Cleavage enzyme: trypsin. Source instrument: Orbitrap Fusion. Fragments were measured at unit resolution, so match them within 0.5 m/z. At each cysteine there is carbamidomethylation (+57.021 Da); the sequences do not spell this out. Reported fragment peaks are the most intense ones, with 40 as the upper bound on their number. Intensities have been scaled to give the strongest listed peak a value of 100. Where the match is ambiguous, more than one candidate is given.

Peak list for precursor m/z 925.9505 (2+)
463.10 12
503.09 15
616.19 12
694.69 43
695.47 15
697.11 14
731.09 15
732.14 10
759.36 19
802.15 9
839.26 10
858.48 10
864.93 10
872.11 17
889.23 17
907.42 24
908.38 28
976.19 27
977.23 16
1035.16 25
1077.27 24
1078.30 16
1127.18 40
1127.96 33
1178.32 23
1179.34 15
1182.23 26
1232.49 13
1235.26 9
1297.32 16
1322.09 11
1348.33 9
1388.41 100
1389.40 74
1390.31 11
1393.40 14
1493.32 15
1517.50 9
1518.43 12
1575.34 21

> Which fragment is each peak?
503.09: y5, 616.19: y6, 731.09: y7, 802.15: y8, 889.23: y9, 976.19: y10, 1077.27: y11, 1178.32: y12, 1388.41: y14, 694.69: y14++, 1517.50: y15, 759.36: y15++, 463.10: b3, 1235.26: b11, 1348.33: b12, 872.11: y9-NH3, 977.23: y10 isotope, 1078.30: y11 isotope, 1179.34: y12 isotope, 1389.40: y14 isotope

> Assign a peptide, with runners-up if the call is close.
WFEPLTTSSADIGAAER
Posterior probability: 0.99

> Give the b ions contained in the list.
b3, b11 and b12.

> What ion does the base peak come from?
m/z 1388.41 is labelled y14, which refers to the last 14 residues (PLTTSSADIGAAER), charge 1+.

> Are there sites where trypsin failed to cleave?
Missed sites: 0.

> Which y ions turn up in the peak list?
y5, y6, y7, y8, y9, y10, y11, y12, y14 and y15.